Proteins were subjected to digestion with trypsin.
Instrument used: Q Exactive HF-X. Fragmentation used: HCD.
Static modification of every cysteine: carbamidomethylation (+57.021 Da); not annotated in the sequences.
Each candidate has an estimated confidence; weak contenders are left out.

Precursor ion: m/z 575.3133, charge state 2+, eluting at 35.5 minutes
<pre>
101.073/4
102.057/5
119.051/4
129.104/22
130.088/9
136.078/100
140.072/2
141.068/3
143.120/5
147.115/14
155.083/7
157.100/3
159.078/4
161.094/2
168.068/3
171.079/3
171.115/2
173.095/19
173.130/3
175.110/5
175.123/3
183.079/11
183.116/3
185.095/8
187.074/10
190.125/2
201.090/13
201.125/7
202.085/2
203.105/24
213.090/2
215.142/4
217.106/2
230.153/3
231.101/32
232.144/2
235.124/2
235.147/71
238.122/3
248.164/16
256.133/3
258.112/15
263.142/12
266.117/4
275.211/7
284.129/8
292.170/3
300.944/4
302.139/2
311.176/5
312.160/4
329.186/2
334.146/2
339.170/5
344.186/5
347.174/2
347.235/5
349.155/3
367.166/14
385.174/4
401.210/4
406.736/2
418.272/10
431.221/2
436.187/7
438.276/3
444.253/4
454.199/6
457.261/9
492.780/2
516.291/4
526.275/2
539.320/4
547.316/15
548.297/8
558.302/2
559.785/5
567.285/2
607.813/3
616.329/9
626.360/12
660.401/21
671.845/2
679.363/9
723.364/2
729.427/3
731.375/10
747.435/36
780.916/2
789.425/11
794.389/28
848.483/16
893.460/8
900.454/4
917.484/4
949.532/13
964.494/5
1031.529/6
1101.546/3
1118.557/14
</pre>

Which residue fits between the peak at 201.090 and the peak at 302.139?
The residue mass of threonine (T) is 101.048, which matches the gap of 101.049.

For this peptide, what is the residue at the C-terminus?
That is lysine (K).

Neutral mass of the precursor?
M = (m/z − 1.00728) × 2 = 1148.612 Da.

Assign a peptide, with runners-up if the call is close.
EATTSLEAVTK [99%]

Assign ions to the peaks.
y7	747.435
y1-H2O	129.104
y6	660.401
a2	173.095
y2	248.164
y8	848.483
y5	547.316
y1	147.115
y9	949.532
b2	201.090
b2-H2O	183.079
y4	418.272
y1-NH3	130.088
b3-H2O	284.129
y3	347.235
a1	102.057
internal-SLEA	401.210
b4-H2O	385.174
y2-H2O	230.153
y7-H2O	729.427
b3	302.139
internal-TSLE	431.221
Apparently also in the isolation window: YVTELSNQYSTYKK, charge 3, m/z 575.30; its peaks: b2 263.142, y2 275.211, y3 438.276, y5 626.360, y6 789.425, y7 917.484, y8 1031.529, y9 1118.557